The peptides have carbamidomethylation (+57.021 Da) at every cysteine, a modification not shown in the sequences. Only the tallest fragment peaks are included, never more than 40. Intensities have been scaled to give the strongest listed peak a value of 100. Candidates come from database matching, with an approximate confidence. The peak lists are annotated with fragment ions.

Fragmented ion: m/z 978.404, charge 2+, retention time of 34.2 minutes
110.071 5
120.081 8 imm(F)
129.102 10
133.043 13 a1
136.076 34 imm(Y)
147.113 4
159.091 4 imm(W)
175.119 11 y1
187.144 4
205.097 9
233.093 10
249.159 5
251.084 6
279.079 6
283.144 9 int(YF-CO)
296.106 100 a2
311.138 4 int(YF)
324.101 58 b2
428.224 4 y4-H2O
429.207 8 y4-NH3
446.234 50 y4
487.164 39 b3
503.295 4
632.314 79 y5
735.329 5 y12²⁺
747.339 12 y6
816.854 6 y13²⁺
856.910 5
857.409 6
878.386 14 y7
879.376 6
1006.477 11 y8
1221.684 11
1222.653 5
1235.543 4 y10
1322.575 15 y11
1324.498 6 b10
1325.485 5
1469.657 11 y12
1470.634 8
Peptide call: CYYFSNDKMDWPSSR (prob. 99%)
Calculated monoisotopic mass: 1954.7978 Da; Backbone bonds with an ion: 10 of 14; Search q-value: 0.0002; Residues the ladder does not order: C1-Y2, N6-D7, P12-S14

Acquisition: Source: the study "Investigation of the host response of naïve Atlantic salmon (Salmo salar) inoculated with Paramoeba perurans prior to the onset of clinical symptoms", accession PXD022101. The sample derives from Salmo salar. Sample conditions: material: blood serum. Digestion was done with trypsin. Fragmentation was carried out by HCD, with Q Exactive as the instrument.